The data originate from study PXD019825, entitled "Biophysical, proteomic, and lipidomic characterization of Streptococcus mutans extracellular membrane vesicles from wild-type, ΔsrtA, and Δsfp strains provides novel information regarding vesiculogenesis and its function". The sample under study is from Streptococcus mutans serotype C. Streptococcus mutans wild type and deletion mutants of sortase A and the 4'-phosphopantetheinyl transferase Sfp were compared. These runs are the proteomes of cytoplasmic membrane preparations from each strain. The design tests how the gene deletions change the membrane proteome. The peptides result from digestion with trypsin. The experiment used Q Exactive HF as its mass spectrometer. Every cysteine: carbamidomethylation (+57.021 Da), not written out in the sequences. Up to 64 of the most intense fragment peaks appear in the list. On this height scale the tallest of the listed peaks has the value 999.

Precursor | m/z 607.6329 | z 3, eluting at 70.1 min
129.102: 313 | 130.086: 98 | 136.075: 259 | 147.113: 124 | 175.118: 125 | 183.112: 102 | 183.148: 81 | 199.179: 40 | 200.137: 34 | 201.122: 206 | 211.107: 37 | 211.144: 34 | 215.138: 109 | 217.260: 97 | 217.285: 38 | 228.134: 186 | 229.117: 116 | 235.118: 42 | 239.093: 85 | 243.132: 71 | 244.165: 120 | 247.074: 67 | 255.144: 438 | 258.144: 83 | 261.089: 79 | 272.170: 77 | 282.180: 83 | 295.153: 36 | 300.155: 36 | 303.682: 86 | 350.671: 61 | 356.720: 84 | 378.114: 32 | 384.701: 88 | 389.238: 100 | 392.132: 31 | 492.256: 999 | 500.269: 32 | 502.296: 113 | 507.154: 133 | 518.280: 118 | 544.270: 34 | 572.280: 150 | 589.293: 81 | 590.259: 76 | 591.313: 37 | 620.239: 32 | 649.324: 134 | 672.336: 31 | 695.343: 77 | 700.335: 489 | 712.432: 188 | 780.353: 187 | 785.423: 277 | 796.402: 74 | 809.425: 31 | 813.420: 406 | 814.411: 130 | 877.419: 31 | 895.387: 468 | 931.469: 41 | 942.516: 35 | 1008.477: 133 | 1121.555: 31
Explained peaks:
147.113,y1
389.238,y3
518.280,y4
649.324,y5
780.353,y6
895.387,y7
1008.477,y8
1121.555,y9
572.280,b5
700.335,b6
350.671,b6++
813.420,b7
129.102,y1-H2O
130.086,y1-NH3
258.144,y2-H2O
500.269,y4-H2O
672.336,a6
785.423,a7
378.114,int. DMM
392.132,int. MME
507.154,int. DMME
Likeliest peptide: ATRNEQLIDMMELEK
Estimated probability: 99%
Alternative assignments: none found
Chemical formula: C75H129N21O27S2
From protein: Magnesium transporter CorA family protein (IGS65_009190, A0AAX1K2B5)
Precursor neutral mass: 1819.877 Da